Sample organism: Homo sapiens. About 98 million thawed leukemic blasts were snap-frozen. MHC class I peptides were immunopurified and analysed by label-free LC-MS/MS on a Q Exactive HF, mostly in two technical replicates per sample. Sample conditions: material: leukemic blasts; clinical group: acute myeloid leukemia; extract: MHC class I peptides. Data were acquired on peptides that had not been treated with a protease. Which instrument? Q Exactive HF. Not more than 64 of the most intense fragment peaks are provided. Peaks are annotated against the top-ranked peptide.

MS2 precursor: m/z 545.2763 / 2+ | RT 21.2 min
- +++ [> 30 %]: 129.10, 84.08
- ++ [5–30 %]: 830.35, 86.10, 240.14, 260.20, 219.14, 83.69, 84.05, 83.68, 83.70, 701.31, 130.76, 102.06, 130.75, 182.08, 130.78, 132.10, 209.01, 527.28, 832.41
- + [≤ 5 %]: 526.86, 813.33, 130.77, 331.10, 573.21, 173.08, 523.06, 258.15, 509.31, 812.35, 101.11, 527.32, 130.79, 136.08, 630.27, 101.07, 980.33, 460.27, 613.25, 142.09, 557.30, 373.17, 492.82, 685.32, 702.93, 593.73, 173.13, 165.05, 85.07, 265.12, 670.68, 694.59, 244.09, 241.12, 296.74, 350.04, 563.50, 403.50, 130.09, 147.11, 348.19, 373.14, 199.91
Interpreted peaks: 132.10: y1; 260.20: y2; 460.27: y4; 832.41: y7; 258.15: b2; 373.17: b3; 630.27: b5; 701.31: b6; 830.35: b7; 240.14: b2-H2O; 241.12: b2-NH3; 613.25: b5-NH3; 812.35: b7-H2O; 813.33: b7-NH3; 101.11: a1; 373.14: internal EDQ; 84.05: immonium E-H2O; 84.08: immonium K-NH3; 86.10: immonium L/I; 101.07: immonium Q; 102.06: immonium E
Suggested sequence: KEDQEAEKL (99%)
Modifications: none
Molecular formula: C45H76N12O19
Error: +2.8 ppm
Intensity explained: 40%
Bond coverage: 6 of 8
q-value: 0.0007
Precursor neutral mass: 1088.538 Da
Stretches of unproven order: K1-E2, Q4-E5